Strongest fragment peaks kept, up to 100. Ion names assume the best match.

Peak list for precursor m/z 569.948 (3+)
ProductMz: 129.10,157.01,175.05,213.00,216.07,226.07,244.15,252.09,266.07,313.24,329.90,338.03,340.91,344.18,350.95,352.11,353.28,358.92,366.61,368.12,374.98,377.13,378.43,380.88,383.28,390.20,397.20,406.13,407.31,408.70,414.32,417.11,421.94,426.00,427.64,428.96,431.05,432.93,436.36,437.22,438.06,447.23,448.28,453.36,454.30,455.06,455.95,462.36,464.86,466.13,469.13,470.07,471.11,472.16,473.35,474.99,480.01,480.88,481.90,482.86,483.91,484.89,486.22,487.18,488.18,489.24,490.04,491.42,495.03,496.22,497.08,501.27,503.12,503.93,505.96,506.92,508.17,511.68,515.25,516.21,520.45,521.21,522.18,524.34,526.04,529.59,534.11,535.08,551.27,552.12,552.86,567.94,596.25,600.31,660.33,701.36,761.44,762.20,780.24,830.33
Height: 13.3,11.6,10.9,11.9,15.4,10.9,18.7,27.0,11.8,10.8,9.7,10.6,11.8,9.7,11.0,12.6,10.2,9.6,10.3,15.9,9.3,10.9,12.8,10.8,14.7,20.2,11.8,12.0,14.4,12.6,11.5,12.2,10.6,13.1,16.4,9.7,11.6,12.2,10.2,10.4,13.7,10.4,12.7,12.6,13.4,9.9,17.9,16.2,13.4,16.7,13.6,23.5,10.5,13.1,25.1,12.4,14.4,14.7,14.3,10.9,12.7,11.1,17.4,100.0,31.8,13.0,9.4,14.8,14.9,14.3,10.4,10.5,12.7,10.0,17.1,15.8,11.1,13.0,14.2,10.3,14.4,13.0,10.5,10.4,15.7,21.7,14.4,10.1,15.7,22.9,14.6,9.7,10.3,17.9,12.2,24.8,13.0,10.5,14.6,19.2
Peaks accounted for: 175.05 -> y1, 216.07 -> b2, 244.15 -> y2-H2O or y4++, 390.20 -> y3, 397.20 -> b4-NH3, 487.18 -> y4, 488.18 -> y4 isotope, 515.25 -> b5, 600.31 -> y5, 701.36 -> y6, 830.33 -> y7
Top hit: SKTPTPS(+79.97)VETLPQSR (confidence 0.40); alternatively SKTPT(+79.97)PSVETLPQSR (confidence 0.30); alternatively SKT(+79.97)PTPSVETLPQSR (confidence 0.20)
Neutral mass: 1706.822 Da

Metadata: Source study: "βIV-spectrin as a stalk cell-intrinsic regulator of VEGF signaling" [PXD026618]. The biological material was derived from Mus musculus. Experimental condition: material: endothelial cells; extract: phosphopeptide enrichment, Fe-NTA. Tandem mass spectra were obtained on Orbitrap Fusion Lumos. The fragment scans are low resolution (about ±0.5 m/z).